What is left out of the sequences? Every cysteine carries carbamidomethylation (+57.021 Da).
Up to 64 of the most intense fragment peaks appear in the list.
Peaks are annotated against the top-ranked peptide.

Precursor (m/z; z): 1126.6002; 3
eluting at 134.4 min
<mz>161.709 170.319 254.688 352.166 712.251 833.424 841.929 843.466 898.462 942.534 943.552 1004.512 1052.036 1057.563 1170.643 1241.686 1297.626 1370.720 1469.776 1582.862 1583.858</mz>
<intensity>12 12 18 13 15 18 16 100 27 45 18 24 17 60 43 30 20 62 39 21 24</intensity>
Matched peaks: 843.466 -> y9, 942.534 -> y10 +V, 1057.563 -> y11 +D, 1170.643 -> y12 +I, 1241.686 -> y13 +A, 1370.720 -> y14 +E, 1469.776 -> y15 +V, 1582.862 -> y16 +L, 1297.626 -> b11, 841.929 -> b14++ +EKQ, 898.462 -> b15++ +L, 1583.858 -> y16 isotope
Likeliest peptide: VPLFIRPEDDDEKQLLVEAIDVPAGTATLGR
Match probability: 0.90
Modified residues: none
Formula: C150H245N39O49
Monoisotopic mass: 3376.7878 Da
Share of listed intensity explained: 77%
Bond coverage: 10 of 30
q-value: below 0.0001
Source protein: Integrin beta-4 (ITGB4, P16144)
Location: 946-976
Precursor neutral mass: 3376.779 Da
Stretches of unproven order: V1-D11, E12-Q14, P23-R31

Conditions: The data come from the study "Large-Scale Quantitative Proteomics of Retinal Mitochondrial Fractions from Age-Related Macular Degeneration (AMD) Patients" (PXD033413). Sample: Homo sapiens. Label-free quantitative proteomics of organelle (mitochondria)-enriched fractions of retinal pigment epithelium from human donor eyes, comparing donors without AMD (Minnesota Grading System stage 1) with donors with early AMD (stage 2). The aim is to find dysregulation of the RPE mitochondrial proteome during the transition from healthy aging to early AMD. Recorded for this sample: material: retinal pigment epithelium, organelle-enriched fraction; clinical group: early AMD (Minnesota Grading System stage 2). Digestion enzyme: trypsin. The instrument was Orbitrap Fusion Lumos.